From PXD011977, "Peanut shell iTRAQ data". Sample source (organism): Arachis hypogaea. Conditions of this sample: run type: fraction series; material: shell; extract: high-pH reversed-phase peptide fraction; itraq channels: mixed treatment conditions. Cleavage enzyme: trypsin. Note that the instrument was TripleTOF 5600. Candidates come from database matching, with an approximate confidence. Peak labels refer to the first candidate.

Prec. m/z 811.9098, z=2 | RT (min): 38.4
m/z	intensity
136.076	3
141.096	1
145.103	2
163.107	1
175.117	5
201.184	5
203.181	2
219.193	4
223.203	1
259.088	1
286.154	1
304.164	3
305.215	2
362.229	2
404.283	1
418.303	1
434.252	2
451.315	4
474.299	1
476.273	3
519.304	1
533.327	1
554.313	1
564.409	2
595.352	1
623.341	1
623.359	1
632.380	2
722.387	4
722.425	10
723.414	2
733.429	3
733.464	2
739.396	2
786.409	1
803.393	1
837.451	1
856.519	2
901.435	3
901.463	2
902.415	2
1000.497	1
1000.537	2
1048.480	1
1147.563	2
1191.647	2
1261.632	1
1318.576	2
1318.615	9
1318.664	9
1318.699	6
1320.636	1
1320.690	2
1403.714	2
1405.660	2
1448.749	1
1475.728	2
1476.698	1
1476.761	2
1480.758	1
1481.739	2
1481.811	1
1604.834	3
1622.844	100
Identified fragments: precursor+ 1622.844 | y6+ 722.425 | y1+ 175.117 | b5+ 901.435 | b2+ 476.273 | imm(Y) 136.076 | y9+ 1147.563 | b1+ 362.229 | cleaved tag 305.215 | b4+ 786.409 | b6+ 1048.480 | b10+ 1448.749 | a3+ 595.352 | y10+ 1261.632 | precursor-NH3++ 803.393 | y8+ 1000.497 | b3+ 623.341 | y7+ 837.451 | y4+ 474.299
Top candidate: (+304.21)-GNFYDFTSLVR - 99%
PTMs: an iTRAQ 8-plex tag on the N-terminus | Formula: C68[13C]7H111N18[15N]O21 | Explained intensity: 57% | Bond coverage: 8 of 10 | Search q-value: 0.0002 | Observed mass: 1621.805 Da